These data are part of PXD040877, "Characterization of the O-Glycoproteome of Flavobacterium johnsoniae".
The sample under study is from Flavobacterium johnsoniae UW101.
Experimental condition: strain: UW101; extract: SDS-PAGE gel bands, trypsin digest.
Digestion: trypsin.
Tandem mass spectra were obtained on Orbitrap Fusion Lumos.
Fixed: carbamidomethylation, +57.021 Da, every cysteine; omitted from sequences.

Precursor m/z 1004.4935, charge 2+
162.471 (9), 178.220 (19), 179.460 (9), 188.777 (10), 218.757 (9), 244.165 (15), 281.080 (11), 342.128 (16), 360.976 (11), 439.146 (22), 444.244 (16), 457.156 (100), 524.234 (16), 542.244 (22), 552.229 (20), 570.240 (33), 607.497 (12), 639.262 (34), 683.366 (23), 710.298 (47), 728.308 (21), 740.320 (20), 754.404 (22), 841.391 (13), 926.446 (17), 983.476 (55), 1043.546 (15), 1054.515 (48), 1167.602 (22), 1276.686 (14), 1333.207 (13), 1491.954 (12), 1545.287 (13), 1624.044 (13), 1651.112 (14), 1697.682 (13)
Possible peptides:
1) (+26.02)-EGEDISALLAGGDAPAAEAPK, 90%
Modifications: an acetaldehyde adduct on the N-terminus; Calculated mass: 2006.9797 Da; Bonds covered: 12 of 20; Protein: Dihydrolipoamide acetyltransferase component of pyruvate dehydrogenase complex (Fjoh_1552, A5FJN7); Location: 79-99; Neutral mass: 2006.972 Da; Order not shown by the fragments: E1-E3, S6-A7, G12-D13, P15-A17, E18-A19, P20-K21
Fragment ions:
m/z 244.165: y2
m/z 444.244: y4
m/z 683.366: y7
m/z 754.404: y8
m/z 926.446: y10
m/z 983.476: y11
m/z 1054.515: y12
m/z 1167.602: y13
m/z 342.128: b3
m/z 457.156: b4
m/z 570.240: b5
m/z 728.308: b7
m/z 841.391: b8
m/z 439.146: b4-H2O
m/z 552.229: b5-H2O
m/z 639.262: b6-H2O
m/z 710.298: b7-H2O
m/z 542.244: a5